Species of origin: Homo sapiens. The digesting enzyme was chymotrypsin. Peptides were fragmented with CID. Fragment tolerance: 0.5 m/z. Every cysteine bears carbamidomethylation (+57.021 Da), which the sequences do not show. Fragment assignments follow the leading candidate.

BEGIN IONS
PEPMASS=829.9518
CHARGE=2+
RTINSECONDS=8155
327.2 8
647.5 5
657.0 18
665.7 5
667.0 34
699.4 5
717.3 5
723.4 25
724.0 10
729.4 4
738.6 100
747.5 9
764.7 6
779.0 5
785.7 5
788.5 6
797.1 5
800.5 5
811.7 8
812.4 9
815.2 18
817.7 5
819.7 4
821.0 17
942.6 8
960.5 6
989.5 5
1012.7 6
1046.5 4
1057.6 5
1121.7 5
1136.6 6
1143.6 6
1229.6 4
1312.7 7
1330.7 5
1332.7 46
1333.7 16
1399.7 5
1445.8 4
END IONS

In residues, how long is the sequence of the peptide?
The peptide has 14 residues.

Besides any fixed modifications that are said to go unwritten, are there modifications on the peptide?
Negative.

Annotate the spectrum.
[(327.2, "b3+"), (647.5, "y5+"), (667.0, "y11++"), (723.4, "y12++"), (821.0, "precursor-H2O++"), (989.5, "y8+"), (1012.7, "b9+"), (1136.6, "y9+"), (1143.6, "b10+"), (1332.7, "y11+"), (1333.7, "y11+ isotope"), (1399.7, "b12+"), (1445.8, "y12+")]

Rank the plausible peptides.
NVLPVFDNLMQQKL (prob. 99%)

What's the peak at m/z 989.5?
That's y8+ at m/z 989.5, in other words the last 8 residues (DNLMQQKL), charge 1+.